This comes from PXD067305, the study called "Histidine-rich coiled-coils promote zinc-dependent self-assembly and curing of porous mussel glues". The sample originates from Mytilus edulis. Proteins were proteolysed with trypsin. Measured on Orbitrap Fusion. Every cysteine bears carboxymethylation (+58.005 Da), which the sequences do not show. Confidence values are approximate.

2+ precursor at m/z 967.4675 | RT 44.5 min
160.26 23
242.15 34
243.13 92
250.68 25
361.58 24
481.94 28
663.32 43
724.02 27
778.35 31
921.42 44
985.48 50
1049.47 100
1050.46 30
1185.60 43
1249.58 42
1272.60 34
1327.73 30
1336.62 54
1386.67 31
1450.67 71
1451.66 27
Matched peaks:
- 242.15: internal IQ
- 243.13: b2
- 663.32: y5
- 778.35: y6
- 921.42: y7
- 985.48: y8-CH4SO
- 1049.47: y8
- 1249.58: y10
- 1336.62: y11
- 1386.67: y12-CH4SO
- 1450.67: y12
Best match: LEIQNSSIQE[Methyl]DM[Oxidation]NNLR (90%)
Modified residues: methylation on E10 and oxidation on M12 | Theoretical neutral mass: 1932.9211 Da | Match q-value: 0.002 | Stretches of unproven order: L1-E2, I3-Q4, S7-I8, M12-R16